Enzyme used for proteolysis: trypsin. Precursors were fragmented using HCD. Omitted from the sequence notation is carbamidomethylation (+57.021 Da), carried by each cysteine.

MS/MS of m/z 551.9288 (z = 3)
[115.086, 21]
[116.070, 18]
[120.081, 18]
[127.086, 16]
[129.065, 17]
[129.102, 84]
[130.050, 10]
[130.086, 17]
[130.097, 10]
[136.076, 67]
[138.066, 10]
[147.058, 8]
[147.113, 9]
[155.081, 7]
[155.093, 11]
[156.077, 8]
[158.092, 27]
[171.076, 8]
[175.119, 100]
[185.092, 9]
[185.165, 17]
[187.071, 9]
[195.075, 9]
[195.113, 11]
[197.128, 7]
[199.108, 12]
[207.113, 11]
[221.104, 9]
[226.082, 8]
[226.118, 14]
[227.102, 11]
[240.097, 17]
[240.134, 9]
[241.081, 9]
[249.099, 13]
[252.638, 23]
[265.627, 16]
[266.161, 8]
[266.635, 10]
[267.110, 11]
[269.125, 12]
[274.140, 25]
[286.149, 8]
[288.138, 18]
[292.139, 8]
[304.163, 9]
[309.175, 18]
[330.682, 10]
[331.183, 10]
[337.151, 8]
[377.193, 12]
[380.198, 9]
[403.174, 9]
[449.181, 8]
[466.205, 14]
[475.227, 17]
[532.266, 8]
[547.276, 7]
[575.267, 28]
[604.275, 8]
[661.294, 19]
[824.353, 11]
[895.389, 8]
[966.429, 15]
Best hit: HK(+43.01)EHIAAYGEGNER
Chance of being right: 35%
Runners-up: (+43.01)-HKEHIAAYGEGNER - 15%
What each peak is for the first candidate: 136.076 -> imm Y, 158.092 -> y1-17, 175.119 -> y1, 286.149 -> y2-18, 288.138 -> b4^2, 292.139 -> b2-17, 304.163 -> y2, 380.198 -> b6^2, 475.227 -> y4, 547.276 -> a4, 575.267 -> b4, 604.275 -> y5, 661.294 -> y6, 824.353 -> y7, 895.389 -> y8, 966.429 -> y9